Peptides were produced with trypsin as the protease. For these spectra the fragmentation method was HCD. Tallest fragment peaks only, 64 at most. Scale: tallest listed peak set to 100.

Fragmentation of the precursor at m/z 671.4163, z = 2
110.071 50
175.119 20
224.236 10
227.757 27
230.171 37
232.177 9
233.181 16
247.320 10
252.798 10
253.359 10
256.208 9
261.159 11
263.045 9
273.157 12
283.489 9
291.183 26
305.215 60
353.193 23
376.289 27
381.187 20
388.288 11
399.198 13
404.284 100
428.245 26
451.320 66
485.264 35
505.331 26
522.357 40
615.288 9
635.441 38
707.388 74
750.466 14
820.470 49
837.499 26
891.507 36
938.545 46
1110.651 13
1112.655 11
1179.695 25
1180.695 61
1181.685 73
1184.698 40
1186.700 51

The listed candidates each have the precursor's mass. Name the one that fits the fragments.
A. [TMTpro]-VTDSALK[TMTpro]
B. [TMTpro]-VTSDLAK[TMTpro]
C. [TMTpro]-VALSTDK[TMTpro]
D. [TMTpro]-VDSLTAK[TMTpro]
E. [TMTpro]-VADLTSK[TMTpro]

Candidate B, [TMTpro]-VTSDLAK[TMTpro]. In terms of matched b and y ions, the counts are 8 for A, 11 for B, 4 for C, 6 for D and 4 for E.

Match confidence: 0.99
Annotated peaks: 305.215 tag ion | 376.289 a1 | 404.284 b1 | 451.320 y1 | 505.331 b2 | 522.357 y2 | 635.441 y3 | 707.388 b4 | 750.466 y4 | 820.470 b5 | 837.499 y5 | 891.507 b6 | 938.545 y6